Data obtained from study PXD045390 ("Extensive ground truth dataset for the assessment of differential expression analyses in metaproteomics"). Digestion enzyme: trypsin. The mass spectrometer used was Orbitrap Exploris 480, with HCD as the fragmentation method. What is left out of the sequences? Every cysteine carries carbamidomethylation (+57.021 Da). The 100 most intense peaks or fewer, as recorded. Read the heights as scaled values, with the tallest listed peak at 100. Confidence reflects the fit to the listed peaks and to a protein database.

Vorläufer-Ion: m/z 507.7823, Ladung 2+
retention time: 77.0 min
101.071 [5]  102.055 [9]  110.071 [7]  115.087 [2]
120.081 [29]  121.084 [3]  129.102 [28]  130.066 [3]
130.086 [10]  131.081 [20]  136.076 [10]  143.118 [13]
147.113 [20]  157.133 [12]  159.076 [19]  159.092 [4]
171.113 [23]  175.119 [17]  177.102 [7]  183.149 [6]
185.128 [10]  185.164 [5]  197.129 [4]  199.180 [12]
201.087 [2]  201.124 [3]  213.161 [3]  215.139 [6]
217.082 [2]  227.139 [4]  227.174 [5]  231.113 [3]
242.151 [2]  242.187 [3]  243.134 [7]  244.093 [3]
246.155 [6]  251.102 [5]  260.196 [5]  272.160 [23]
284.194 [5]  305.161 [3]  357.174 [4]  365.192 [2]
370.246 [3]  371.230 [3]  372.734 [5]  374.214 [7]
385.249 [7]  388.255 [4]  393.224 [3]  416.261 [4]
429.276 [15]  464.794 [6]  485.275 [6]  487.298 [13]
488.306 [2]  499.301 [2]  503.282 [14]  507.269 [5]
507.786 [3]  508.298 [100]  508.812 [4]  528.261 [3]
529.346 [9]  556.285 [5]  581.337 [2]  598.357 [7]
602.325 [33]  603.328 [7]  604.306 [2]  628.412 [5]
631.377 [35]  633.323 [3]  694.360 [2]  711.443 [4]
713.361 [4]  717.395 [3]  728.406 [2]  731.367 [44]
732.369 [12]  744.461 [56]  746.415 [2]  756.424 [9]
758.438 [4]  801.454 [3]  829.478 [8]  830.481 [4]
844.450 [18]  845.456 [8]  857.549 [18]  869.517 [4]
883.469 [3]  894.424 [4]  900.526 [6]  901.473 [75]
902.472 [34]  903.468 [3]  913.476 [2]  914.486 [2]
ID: IGLEDLQAR (almost certain, 99%)
Modified residues: none
Error: -0.5 ppm
Bond coverage: 8 of 8
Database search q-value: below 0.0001
Measured neutral mass: 1013.550 Da
Residues the ladder does not order: none
Ion assignments:
101.071 → immonium Q
102.055 → immonium E
143.118 → a2
171.113 → b2
175.119 → y1
246.155 → y2
284.194 → b3
357.174 → int(DLQ)
374.214 → y3
487.298 → y4
488.306 → y4 13C
507.786 → parent^2+
528.261 → b5
602.325 → y5
603.328 → y5 13C
713.361 → y6-18
731.367 → y6
732.369 → y6 13C
844.450 → y7
845.456 → y7 13C
883.469 → y8-18
901.473 → y8
902.472 → y8 13C
903.468 → y8 13C2